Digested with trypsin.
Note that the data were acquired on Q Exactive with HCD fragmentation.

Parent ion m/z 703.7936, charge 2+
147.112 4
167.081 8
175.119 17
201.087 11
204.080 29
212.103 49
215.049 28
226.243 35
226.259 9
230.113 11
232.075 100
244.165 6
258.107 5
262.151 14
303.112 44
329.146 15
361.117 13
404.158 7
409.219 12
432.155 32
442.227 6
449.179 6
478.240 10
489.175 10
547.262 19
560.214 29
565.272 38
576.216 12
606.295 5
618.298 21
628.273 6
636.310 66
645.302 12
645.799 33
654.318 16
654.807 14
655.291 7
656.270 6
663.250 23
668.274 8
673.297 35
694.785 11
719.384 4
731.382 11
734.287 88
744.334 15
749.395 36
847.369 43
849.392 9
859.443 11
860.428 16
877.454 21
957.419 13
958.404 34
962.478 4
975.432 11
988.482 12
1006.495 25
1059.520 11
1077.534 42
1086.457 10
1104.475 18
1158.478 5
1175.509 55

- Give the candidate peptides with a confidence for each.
  AC[+57.0215]AEQIASS[+79.9663]FSR
Confidence in the match: 0.98

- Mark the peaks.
  175.12 is y1 +R, 262.15 is y2 +S, 409.22 is y3 +F, 576.22 is y4 +S[+79.9663], 663.25 is y5 +S, 734.29 is y6 +A, 847.37 is y7 +I, 975.43 is y8 +Q, 1104.48 is y9 +E, 1175.51 is y10 +A, 668.27 is y11 2+ +C[+57.0215], 232.08 is b2 +AC[+57.0215], 303.11 is b3 +A, 432.16 is b4 +E, 560.21 is b5 +Q, 673.30 is b6 +I, 744.33 is b7 +A, 478.24 is y4-H3PO4, 565.27 is y5-H3PO4, 636.31 is y6-H3PO4, 749.40 is y7-H3PO4, 877.45 is y8-H3PO4, 957.42 is y8-H2O, 958.40 is y8-NH3, 1006.50 is y9-H3PO4, 1086.46 is y9-H2O, 1077.53 is y10-H3PO4, 1158.48 is y10-NH3, 655.29 is b6-H2O, 656.27 is b6-NH3, 204.08 is a2, 404.16 is a4, 645.30 is a6, 654.81 is parent-H3PO4 2+, 694.79 is parent-H2O 2+, 201.09 is internal-AE, 230.11 is internal-EQ-CO, 258.11 is internal-EQ, 329.15 is internal-AEQ, 361.12 is internal-C[+57.0215]AE, 442.23 is internal-AEQI, 489.18 is internal-C[+57.0215]AEQ

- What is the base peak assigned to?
  Ion b2 is the peak at m/z 232.075: the first 2 residues (AC), charge 1+.

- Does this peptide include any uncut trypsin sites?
  Zero missed sites.

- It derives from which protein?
  BTB/POZ domain-containing protein At5g48800 (At5g48800, Q9FKB6), residues 185 to 196.